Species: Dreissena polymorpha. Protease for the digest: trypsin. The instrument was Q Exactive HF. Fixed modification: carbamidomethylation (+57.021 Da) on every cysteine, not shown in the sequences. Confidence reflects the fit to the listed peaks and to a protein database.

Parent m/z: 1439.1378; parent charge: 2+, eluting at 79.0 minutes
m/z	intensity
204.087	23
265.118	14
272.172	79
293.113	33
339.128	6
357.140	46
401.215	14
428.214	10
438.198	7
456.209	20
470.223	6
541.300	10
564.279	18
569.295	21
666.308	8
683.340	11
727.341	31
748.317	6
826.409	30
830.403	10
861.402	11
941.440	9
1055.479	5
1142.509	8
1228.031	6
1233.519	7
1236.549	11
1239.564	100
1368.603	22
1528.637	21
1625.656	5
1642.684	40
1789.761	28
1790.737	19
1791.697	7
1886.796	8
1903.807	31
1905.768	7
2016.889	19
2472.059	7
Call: YEIPSGDVLNFNCEPSNDVYYEPR
Chance of being right: 99%
Modified residues: only the fixed ones
Formula: C127H181N31O44S
Monoisotopic mass: 2876.2599 Da
Share of listed intensity explained: 81%
Cleavages seen: 17 of 23
Order not shown by the fragments: Y1-E2, P4-V8, P23-R24
Annotated peaks:
265.118: a2
272.172: y2
293.113: b2
357.140: int(PSGD)
401.215: y3
456.209: int(PSGDV)
564.279: y4
569.295: int(PSGDVL)
727.341: y5
826.409: y6
861.402: b8
941.440: y7
1055.479: y8
1142.509: y9
1228.031: y21-NH3(2+)
1236.549: y21(2+)
1239.564: y10
1368.603: y11
1528.637: y12
1625.656: y13-NH3
1642.684: y13
1789.761: y14
1903.807: y15
2016.889: y16
2472.059: y21